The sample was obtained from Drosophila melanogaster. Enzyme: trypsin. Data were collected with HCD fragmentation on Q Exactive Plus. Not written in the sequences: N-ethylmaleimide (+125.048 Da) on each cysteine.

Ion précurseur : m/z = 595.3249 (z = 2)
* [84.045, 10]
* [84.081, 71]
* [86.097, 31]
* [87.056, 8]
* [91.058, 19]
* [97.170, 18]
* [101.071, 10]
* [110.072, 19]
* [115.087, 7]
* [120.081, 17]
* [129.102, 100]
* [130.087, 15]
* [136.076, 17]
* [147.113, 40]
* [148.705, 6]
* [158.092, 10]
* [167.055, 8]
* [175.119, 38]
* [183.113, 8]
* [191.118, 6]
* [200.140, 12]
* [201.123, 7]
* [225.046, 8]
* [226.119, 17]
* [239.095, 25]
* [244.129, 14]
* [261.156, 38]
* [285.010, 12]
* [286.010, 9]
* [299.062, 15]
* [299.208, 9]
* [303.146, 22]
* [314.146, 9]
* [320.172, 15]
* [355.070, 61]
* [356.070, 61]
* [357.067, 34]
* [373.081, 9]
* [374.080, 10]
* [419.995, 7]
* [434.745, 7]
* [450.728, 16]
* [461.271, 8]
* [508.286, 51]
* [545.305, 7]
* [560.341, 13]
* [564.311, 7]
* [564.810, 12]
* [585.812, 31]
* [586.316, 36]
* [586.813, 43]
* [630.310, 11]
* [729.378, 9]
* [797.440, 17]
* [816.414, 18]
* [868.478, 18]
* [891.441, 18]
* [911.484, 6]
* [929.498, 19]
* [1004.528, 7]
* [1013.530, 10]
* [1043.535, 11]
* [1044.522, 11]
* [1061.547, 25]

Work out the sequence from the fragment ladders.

Taking the precursor at m/z 595.3249 with its charge of 2+, we get a neutral mass of 1188.635 Da.

In the y series, reading runs from the C-terminus and begins at water plus a proton (19.018):
y1 147.113: +128.095 = K
y2 261.156: +114.043 = N
y4 461.271: +200.115 = a gap that may be L/I + S, or T + V (this step gives no order)
y5 560.341: +99.070 = V
y? 891.441: +331.100 = a gap of unknown composition
y? 1004.528: +113.087 = L/I
y? 1061.547: +57.019 = G
Beyond the last y ion, up to the whole peptide (MH+): 128.10 = K

From a start of one proton (1.007), the b ions read from the N-terminal end:
b? 299.208: +298.201 = a gap of unknown composition
b? 630.310: +331.102 = a gap of unknown composition
b? 729.378: +99.068 = V
b? 816.414: +87.036 = S
b? 929.498: +113.084 = L/I
b? 1043.535: +114.037 = N
Step from the final b ion to the whole peptide (MH+ - H2O): 128.10 = K

What the steps support is KGL(331.102 Da)VSLNK; they leave the rest open. Read L as L or I.

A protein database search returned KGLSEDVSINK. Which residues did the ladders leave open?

Gap 331.102 -> SED (331.102)
Its calculated mass is 1188.635 Da, and the precursor gives 1188.635.

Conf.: 99%
Annotation: {"84.045": "imm E-H2O", "84.081": "imm K-NH3", "86.097": "imm L/I", "87.056": "imm N", "129.102": "y1-H2O", "130.087": "y1-NH3", "147.113": "y1", "244.129": "y2-NH3", "261.156": "y2", "299.208": "b3", "461.271": "y4", "560.341": "y5", "586.316": "prec-H2O++", "586.813": "prec-NH3++", "630.310": "b6", "729.378": "b7", "816.414": "b8", "891.441": "y8", "911.484": "b9-H2O", "929.498": "b9", "1004.528": "y9", "1043.535": "b10", "1044.522": "y10-NH3", "1061.547": "y10"}